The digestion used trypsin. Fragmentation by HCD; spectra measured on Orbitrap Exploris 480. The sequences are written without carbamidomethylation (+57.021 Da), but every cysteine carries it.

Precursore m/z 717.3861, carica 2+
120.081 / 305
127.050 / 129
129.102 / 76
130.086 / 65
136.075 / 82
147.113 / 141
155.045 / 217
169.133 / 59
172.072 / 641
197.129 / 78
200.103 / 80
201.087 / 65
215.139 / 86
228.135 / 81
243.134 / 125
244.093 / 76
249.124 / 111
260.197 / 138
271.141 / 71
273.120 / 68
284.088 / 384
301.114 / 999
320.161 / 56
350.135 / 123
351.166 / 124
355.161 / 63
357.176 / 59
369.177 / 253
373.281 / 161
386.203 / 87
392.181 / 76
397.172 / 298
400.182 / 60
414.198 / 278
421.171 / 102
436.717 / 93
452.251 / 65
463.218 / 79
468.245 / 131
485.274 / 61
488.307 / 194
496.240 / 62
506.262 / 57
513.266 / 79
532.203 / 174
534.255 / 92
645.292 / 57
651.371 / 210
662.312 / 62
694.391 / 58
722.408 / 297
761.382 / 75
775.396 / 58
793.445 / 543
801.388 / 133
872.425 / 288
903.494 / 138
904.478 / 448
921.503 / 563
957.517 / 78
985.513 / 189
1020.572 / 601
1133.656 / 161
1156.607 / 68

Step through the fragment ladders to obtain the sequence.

The precursor ion (m/z 717.3861, charge 2+) has a neutral mass of 1432.758 Da.

Series: y; read from: C-terminus; start: water plus a proton (19.018):
y1 147.113: +128.095 = K
y2 260.197: +113.084 = L/I
y3 373.281: +113.084 = L/I
y4 488.307: +115.026 = D
y5 651.371: +163.064 = Y
y6 722.408: +71.037 = A
y7 793.445: +71.037 = A
y8 921.503: +128.058 = Q
y9 1020.572: +99.069 = V
y10 1133.656: +113.084 = L/I
What is left from the last y ion to MH+: 300.11 = possibly H + Y, or N + W (order not shown)

For the b series, read from the N-terminus and start from a proton (1.007):
b2 172.072: +171.065 = possibly G + N (order not shown)
b3 301.114: +129.042 = E
b4 414.198: +113.084 = L/I
b5 513.266: +99.068 = V

Together the steps give <171.065>ELVQAAYDLLK, with each open stretch written as its mass. Any L could be I.

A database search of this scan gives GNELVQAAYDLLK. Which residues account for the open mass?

171.065 = GN (calculated 171.064)
Total: 1432.756 Da calculated, 1432.758 Da from the precursor.

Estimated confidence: 99%
Fragment assignments: y1 (147.11), y2 (260.20), y3 (373.28), y4 (488.31), y5 (651.37), y6 (722.41), y7 (793.45), y8 (921.50), y9 (1020.57), y10 (1133.66), b2 (172.07), b3 (301.11), b4 (414.20), b5 (513.27), y1-18 (129.10), y1-17 (130.09), y8-18 (903.49), y8-17 (904.48), y8-18^2 (452.25), b2-17 (155.05), b3-17 (284.09), b4-17 (397.17), b5-17 (496.24), a3 (273.12), a4 (386.20), a5 (485.27), internal-QA (200.10), internal-EL-28 (215.14), internal-VQ (228.14), internal-EL (243.13), internal-NE (244.09), internal-QAA (271.14), internal-AYD (350.14), internal-NEL (357.18), internal-YDL (392.18), internal-AAYD (421.17), internal-AYDL (463.22), imm(Y) (136.08)